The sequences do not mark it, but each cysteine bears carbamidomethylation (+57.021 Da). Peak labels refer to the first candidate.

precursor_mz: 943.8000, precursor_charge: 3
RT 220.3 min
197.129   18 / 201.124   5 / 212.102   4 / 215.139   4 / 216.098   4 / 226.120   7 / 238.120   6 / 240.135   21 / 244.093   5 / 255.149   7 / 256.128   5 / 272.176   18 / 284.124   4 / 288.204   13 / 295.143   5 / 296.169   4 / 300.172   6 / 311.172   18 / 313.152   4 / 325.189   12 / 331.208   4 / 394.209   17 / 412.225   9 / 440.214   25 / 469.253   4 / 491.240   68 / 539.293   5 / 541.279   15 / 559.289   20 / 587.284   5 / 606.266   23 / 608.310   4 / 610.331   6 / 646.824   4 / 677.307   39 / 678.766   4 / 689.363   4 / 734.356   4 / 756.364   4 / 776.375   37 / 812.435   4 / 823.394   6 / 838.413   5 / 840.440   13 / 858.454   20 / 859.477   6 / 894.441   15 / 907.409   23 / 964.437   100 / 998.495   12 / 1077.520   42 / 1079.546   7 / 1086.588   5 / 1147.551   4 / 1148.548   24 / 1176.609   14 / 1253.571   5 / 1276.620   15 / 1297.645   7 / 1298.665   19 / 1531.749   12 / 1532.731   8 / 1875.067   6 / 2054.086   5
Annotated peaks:
197.129,internal PV
216.098,internal ASG
238.120,internal PAS-H2O
240.135,internal PAA
244.093,internal QD
256.128,internal PAS
272.176,a2
284.124,internal DPA
300.172,b2
311.172,internal PAAA
313.152,internal PASG
325.189,internal PVQ
331.208,y3
440.214,internal PVQD
491.240,y4
539.293,b5
559.289,internal PAAATF
606.266,y5
610.331,b6
677.307,y6
776.375,y7
840.440,b8-H2O
858.454,b8
907.409,y8
964.437,y9
1077.520,y10
1148.548,y11
1276.620,y13
1297.645,b12
1531.749,y16
Proposed sequence: WLPAAATFPVQDPASGAALGMVADCGVR at M+1 (leaning, 75%) / WLPAAATFPVQ[Deamidated]DPASGAALGMVADCGVR (doubtful, 15%)
The extra dalton could be deamidation or an isotope peak.
Source protein: Succinate-semialdehyde dehydrogenase, mitochondrial (ALDH5A1, P51649) | Position in protein: 69-96 | Organism: Homo sapiens | Precursor neutral mass: 2828.378 Da (M+1 peak)

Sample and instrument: The material is from Homo sapiens. Sample conditions: material: colon mucosa biopsy (sigmoid); clinical group: ulcerative colitis (non-inflamed tissue); method: nanoLC C18, Q Exactive Plus, positive DDA, label-free. Proteolytic enzyme: trypsin. Ions fragmented via HCD.